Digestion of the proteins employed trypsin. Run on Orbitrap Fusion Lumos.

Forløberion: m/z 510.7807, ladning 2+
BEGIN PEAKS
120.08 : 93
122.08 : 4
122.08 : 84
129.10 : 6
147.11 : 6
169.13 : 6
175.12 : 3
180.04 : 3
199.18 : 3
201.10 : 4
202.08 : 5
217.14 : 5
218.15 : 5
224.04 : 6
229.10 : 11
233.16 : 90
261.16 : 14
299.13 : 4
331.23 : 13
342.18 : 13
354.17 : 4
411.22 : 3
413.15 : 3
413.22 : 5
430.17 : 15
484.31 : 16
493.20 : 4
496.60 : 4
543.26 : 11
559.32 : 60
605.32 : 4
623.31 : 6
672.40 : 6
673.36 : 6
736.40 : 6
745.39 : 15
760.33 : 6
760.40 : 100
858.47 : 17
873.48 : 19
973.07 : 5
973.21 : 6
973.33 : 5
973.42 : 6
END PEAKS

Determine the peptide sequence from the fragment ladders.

The precursor sits at m/z 510.7807 with charge 2+, so the neutral mass is 1019.547 Da.

y series, C-terminal residue first, counted from water plus a proton (19.018):
y1 147.11: +128.09 = K
y2 218.15: +71.04 = A
y3 331.23: +113.08 = L/I
y5 559.32: +228.09 = tentatively M + P, or N + N, order unknown
y6 673.36: +114.04 = N
y7 760.40: +87.04 = S
y8 873.48: +113.08 = L/I
From the end of the y ladder to the whole peptide (MH+): 147.07 = F

So far the sequence reads FLSN[228.09]LAK, with masses in place of the unread parts. Read L as L or I.

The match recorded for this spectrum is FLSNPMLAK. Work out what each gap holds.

228.09 Da is PM, whose residues add up to 228.093.
Calculated mass 1019.547 Da; observed 1019.547 Da.

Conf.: 0.99
Assigned peaks: 147.11 -> y1, 218.15 -> y2, 331.23 -> y3, 559.32 -> y5, 673.36 -> y6, 760.40 -> y7, 873.48 -> y8, 261.16 -> b2, 129.10 -> y1-H2O, 233.16 -> a2, 201.10 -> int(PM-CO), 202.08 -> int(SN), 229.10 -> int(PM), 299.13 -> int(SNP), 342.18 -> int(PML), 413.22 -> int(PMLA), 430.17 -> int(SNPM), 120.08 -> Imm-F